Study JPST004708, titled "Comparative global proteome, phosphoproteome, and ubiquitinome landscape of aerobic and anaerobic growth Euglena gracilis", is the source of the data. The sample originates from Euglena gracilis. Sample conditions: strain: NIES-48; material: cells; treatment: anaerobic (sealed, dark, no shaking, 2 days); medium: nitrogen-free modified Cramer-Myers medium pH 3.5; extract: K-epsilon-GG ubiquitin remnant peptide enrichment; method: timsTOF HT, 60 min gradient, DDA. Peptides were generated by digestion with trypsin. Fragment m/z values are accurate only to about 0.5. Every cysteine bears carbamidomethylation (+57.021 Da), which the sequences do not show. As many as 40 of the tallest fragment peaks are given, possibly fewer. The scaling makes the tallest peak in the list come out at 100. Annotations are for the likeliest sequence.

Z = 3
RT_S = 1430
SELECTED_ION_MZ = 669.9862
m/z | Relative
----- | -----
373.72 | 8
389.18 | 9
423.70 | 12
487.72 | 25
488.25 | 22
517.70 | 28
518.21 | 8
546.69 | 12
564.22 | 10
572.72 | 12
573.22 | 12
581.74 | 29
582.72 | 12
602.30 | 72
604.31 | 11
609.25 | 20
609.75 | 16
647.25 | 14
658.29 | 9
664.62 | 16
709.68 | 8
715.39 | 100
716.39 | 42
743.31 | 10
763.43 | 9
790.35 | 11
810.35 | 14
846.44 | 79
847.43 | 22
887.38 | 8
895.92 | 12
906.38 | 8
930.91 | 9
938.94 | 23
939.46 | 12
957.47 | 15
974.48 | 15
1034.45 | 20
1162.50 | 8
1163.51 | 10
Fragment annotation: 389.18 y3; 488.25 y4; 602.30 y5; 715.39 y6; 846.44 y7; 423.70 y7++; 974.48 y8; 487.72 y8++; 609.75 y10++; 895.92 y14++; 938.94 y15++; 790.35 b6; 1034.45 b8; 517.70 b8++; 1162.50 b9; 581.74 b9++; 647.25 b10++; 810.35 b13++; 957.47 y8-NH3; 887.38 b7-H2O; 572.72 b9-H2O++; 716.39 y6 iso1; 847.43 y7 iso1
Top hit: MSTK[GG]EVDEQMLNVQNK (prob. 0.99)
Formula: C81H138N24O31S2 | Explained intensity: 77% | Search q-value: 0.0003